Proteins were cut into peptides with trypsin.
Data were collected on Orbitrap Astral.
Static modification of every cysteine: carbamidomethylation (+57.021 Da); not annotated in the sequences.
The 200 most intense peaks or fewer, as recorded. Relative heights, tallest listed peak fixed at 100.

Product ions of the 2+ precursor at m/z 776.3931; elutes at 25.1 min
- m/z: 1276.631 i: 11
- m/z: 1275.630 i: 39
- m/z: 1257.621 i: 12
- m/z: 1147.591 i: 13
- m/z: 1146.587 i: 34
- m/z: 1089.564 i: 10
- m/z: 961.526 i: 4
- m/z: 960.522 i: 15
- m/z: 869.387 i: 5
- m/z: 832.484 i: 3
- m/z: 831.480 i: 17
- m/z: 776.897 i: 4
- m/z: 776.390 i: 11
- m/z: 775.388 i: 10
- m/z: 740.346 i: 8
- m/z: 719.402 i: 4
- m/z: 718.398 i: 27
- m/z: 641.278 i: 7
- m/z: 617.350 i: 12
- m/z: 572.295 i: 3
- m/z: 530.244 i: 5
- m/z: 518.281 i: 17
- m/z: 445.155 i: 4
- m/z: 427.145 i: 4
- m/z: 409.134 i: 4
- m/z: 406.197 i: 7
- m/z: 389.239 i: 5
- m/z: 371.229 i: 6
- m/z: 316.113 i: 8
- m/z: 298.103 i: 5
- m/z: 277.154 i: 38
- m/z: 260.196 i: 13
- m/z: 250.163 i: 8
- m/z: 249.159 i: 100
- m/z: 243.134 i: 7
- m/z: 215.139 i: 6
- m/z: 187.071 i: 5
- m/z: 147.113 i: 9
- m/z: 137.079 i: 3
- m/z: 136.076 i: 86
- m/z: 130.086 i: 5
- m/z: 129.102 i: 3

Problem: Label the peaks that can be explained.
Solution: 147.113 = y1 | 260.196 = y2 | 389.239 = y3 | 518.281 = y4 | 617.350 = y5 | 718.398 = y6 | 831.480 = y7 | 960.522 = y8 | 1089.564 = y9 | 1146.587 = y10 | 1275.630 = y11 | 277.154 = b2 | 406.197 = b3 | 129.102 = y1-H2O | 130.086 = y1-NH3 | 371.229 = y3-H2O | 1257.621 = y11-H2O | 249.159 = a2 | 776.390 = precursor++ | 187.071 = EG internal | 215.139 = LT internal | 243.134 = LE internal | 298.103 = EGE-H2O internal | 316.113 = EGE internal | 445.155 = EGEE internal | 136.076 = imm(Y) | 137.079 = imm(Y) 13C | 250.163 = a2 13C | 719.402 = y6 13C | 776.897 = precursor++ 13C | 832.484 = y7 13C | 961.526 = y8 13C | 1147.591 = y10 13C | 1276.631 = y11 13C

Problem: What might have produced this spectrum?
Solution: YLEGEELTVEEIK, 90% / YLEGEELSIEEIK, 5%
More than one peptide fits the precursor and some of the fragments.

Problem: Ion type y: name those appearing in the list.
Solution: y1, y2, y3, y4, y5, y6, y7, y8, y9, y10 and y11.